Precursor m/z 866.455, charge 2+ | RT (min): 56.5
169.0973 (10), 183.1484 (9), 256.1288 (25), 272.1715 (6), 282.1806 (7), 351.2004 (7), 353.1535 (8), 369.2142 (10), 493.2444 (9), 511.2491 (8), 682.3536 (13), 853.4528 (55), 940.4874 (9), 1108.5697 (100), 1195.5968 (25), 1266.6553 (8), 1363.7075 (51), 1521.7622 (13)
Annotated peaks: 1108.5697 -> y12, 853.4528 -> y9, 1363.7075 -> y15, 1195.5968 -> y13, 256.1288 -> internal-PAS, 1521.7622 -> y17, 682.3536 -> y15^2, 169.0973 -> internal-PA, 369.2142 -> b4, 940.4874 -> y10, 183.1484 -> a2, 1266.6553 -> y14, 511.2491 -> internal-PASPAS, 282.1806 -> b3, 351.2004 -> b4-H2O, 272.1715 -> y2
Ranking:
  LPASPASPASPASPASAPR, probability 0.99
Mods: none
Elemental formula: C75H122N22O25
Calculated monoisotopic mass: 1730.8951 Da
Bonds covered: 9 of 18
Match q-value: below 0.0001
Protein match: Dihydroxyacetone kinase (CHLRE_13g607450v5, A0A2K3D1K8)
Protein positions: 256-274
Neutral mass: 1730.895 Da

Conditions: The sample material stems from Chlamydomonas reinhardtii. Experimental condition: material: soluble secretome of mating gametes; extract: SDS-PAGE gel slice, tryptic digest. The peptides come from proteins digested with trypsin. Analysis was carried out on Orbitrap Fusion.